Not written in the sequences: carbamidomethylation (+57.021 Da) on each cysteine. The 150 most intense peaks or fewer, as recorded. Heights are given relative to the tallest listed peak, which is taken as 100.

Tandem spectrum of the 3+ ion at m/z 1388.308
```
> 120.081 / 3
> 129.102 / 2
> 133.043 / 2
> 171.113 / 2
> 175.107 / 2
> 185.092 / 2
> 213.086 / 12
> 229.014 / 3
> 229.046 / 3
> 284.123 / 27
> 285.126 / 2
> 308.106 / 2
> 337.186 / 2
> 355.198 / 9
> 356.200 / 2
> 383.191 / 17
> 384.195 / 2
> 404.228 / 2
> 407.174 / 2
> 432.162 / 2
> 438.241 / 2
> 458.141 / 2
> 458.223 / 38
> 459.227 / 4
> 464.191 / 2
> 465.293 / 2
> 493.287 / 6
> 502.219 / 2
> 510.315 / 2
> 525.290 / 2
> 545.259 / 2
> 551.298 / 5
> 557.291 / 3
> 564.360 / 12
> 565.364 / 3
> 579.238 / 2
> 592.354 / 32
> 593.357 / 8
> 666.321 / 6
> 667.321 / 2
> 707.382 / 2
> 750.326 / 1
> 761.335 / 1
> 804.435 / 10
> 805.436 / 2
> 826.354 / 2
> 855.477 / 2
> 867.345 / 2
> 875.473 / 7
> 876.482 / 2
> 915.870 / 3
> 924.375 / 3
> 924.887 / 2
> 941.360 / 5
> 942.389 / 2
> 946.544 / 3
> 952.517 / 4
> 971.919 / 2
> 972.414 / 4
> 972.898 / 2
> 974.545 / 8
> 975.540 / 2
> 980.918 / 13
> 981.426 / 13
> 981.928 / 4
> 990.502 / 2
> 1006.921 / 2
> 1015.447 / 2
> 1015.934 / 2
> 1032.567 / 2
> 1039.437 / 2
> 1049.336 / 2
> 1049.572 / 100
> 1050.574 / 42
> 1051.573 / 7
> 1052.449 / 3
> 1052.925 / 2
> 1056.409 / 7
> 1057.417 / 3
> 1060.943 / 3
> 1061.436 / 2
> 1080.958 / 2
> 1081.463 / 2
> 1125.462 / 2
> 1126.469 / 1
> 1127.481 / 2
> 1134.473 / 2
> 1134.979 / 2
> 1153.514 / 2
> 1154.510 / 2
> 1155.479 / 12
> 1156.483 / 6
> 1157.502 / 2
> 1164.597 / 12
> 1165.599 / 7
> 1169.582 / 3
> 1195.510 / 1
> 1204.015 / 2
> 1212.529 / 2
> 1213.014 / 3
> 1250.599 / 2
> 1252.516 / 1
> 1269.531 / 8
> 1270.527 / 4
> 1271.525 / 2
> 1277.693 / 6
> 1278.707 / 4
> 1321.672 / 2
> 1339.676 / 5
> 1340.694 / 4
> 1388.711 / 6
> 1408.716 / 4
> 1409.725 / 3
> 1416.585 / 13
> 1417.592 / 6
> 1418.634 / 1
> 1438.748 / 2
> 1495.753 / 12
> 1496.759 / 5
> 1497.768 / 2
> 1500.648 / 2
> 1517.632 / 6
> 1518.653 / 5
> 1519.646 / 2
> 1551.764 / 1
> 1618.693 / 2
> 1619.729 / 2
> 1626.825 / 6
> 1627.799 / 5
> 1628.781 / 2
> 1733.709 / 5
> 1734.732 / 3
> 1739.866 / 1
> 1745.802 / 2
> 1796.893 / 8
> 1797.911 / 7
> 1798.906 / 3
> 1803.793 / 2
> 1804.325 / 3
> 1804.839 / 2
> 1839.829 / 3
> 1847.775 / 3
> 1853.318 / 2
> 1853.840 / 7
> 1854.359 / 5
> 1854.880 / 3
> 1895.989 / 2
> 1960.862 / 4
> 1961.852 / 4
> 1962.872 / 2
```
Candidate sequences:
1. KGFAFDCDDVNFTTDNLCFVGLMSMIDPPRAAVPDAVG - confident, 99%
Backbone bonds with an ion: 28 of 37
Source protein: Sodium/potassium-transporting ATPase subunit alpha-3 (ATP1A3, P13637)
Organism: Homo sapiens
Precursor neutral mass: 4161.902 Da
Order not fixed by the main ion series: K1-A4, R30-A32, P34-A36, V37-G38
Assignments: 120.081 Imm-F, 133.043 Imm-C(cam), 171.113 GL internal, 175.107 y2, 185.092 DP-CO internal, 213.086 DP internal, 284.123 PDA internal, 285.126 PDA internal M+1, 308.106 CF internal, 383.191 AVPD internal, 384.195 AVPD internal M+1, 404.228 b4, 407.174 CFV internal, 458.223 y5, 459.227 y5 M+1, 493.287 PPRAA internal, 525.290 y11++, 551.298 b5, 557.291 y6, 592.354 PPRAAV internal, 593.357 PPRAAV internal M+1, 666.321 b6, 667.321 b6 M+1, 750.326 b13-H2O++, 826.354 b7, 855.477 y9, 867.345 b15++, 915.870 b16-NH3++, 924.375 b16++, 952.517 y10, 971.919 b17-H2O++, 972.414 b17-NH3++, 980.918 b17++, 981.426 b17++ M+1, 981.928 b17++ M+2, 1032.567 y11-NH3, 1049.572 y11, 1050.574 y11 M+1, 1051.573 y11 M+2, 1056.409 b9, 1057.417 b9 M+1, 1060.943 b18++, 1061.436 b18++ M+1, 1125.462 b19-H2O++, 1127.481 a10, 1134.473 b19++, 1134.979 b19++ M+1, 1155.479 b10, 1156.483 b10 M+1, 1164.597 y12, 1165.599 y12 M+1, 1204.015 b21-NH3++, 1212.529 b21++, 1252.516 b11-NH3, 1269.531 b11, 1270.527 b11 M+1, 1271.525 b11 M+2, 1277.693 y13, 1408.716 y14, 1409.725 y14 M+1, 1416.585 b12, 1417.592 b12 M+1, 1495.753 y15, 1496.759 y15 M+1, 1497.768 y15 M+2, 1517.632 b13, 1618.693 b14, 1626.825 y16, 1733.709 b15, 1739.866 y17, 1796.893 y18, 1797.911 y18 M+1, 1798.906 y18 M+2, 1803.793 b32++, 1847.775 b16, 1853.318 b33++, 1895.989 y19, 1960.862 b17, 1961.852 b17 M+1, 1962.872 b17 M+2

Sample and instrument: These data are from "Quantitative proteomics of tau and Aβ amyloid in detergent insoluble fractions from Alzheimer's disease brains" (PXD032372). Derived from Homo sapiens. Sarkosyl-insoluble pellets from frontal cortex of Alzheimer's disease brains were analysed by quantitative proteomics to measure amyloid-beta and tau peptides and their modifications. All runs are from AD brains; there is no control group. The sample: material: frontal cortex; clinical group: Alzheimer's disease. Digestion of the proteins employed Lys-N. Mass spectrometer: Orbitrap Eclipse. Fragmentation method: HCD.